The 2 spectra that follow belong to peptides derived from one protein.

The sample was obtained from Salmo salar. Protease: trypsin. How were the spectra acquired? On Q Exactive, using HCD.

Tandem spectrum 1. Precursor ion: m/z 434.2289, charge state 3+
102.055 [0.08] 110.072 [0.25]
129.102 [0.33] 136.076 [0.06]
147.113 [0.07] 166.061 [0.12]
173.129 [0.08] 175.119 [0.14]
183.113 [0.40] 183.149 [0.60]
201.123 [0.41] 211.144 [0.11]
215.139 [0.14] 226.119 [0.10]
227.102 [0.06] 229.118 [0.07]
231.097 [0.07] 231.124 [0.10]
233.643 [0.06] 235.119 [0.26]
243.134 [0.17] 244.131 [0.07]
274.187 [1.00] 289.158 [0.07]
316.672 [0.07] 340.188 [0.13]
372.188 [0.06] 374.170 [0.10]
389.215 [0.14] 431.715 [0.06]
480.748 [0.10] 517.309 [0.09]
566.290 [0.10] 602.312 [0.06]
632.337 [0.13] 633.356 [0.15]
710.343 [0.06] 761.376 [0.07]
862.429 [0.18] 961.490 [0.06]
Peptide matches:
1) PIEVTEDKDVR - 99%
Labelled peaks: {"imm. E": 102.055, "internal-VT-CO": 173.129, "y1": 175.119, "internal-VT-H2O": 183.113, "a2": 183.149, "internal-VT": 201.123, "b2": 211.144, "internal-IE-CO": 215.139, "internal-EV": 229.118, "internal-TE": 231.097, "internal-IE": 243.134, "internal-DK": 244.131, "y2": 274.187, "y5++": 316.672, "b3": 340.188, "y3-NH3": 372.188, "y3": 389.215, "y7++": 431.715, "y4": 517.309, "y10++": 602.312, "y5": 632.337, "y6": 761.376, "y7": 862.429, "y8": 961.490}

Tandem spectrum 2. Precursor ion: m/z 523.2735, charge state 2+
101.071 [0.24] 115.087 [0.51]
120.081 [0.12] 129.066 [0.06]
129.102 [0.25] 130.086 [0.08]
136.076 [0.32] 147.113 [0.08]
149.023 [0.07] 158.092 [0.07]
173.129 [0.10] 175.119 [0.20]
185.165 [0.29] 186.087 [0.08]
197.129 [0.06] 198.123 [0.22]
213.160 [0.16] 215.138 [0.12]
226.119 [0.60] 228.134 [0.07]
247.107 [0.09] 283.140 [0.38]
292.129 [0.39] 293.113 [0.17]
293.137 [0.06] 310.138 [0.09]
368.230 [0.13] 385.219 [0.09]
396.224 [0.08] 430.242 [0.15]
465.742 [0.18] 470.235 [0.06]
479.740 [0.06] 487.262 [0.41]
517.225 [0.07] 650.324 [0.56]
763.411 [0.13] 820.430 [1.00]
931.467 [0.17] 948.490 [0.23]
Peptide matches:
1) PQGLYGPASR - 99%
Labelled peaks: {"imm. Q": 101.071, "imm. Y": 136.076, "y1-NH3": 158.092, "y1": 175.119, "internal-QG": 186.087, "a2": 198.123, "b2": 226.119, "b3": 283.140, "a4": 368.230, "b4": 396.224, "y4": 430.242, "y9-H2O++": 465.742, "y5-NH3": 470.235, "y5": 487.262, "y6": 650.324, "y7": 763.411, "y8": 820.430, "y9-NH3": 931.467, "y9": 948.490}

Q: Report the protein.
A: Complement C5 isoform X1 (c5, A0A1S3PRG9).